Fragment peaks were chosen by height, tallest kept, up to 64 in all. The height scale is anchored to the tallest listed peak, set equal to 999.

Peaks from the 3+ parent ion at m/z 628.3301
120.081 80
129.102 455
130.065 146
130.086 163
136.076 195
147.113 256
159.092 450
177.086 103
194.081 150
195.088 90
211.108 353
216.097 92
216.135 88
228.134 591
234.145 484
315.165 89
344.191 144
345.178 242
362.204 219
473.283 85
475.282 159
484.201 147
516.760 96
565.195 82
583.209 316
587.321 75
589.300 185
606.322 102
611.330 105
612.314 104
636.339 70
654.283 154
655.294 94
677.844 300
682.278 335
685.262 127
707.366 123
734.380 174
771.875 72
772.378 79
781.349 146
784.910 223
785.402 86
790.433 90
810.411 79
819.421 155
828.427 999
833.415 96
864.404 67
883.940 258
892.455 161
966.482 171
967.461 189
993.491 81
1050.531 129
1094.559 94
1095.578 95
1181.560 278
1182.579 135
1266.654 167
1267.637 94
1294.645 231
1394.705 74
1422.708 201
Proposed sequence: VQSTITSRMATTMIQSK (0.99)
Chemical formula: C77H139N23O27S2
Intensity explained: 50%
Order not fixed by the main ion series: T6-T12
Annotated peaks:
y15 2+ 828.427
b2 228.134
y2 234.145
y1-H2O 129.102
b2-NH3 211.108
y12 2+ 677.844
y16-NH3 2+ 883.940
y1 147.113
y3-NH3 345.178
y14 2+ 784.910
y3 362.204
y5-NH3 589.300
y13 2+ 734.380
y1-NH3 130.086
y16 2+ 892.455
y4 475.282
y15-H2O 2+ 819.421
y3-H2O 344.191
y5 606.322
internal QS 216.097
b3 315.165
y2-H2O 216.135

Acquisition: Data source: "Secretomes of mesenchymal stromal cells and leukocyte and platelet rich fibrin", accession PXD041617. The sample under study is from Homo sapiens. The protease used was trypsin. Note that the data were acquired on LTQ Orbitrap Elite with HCD fragmentation.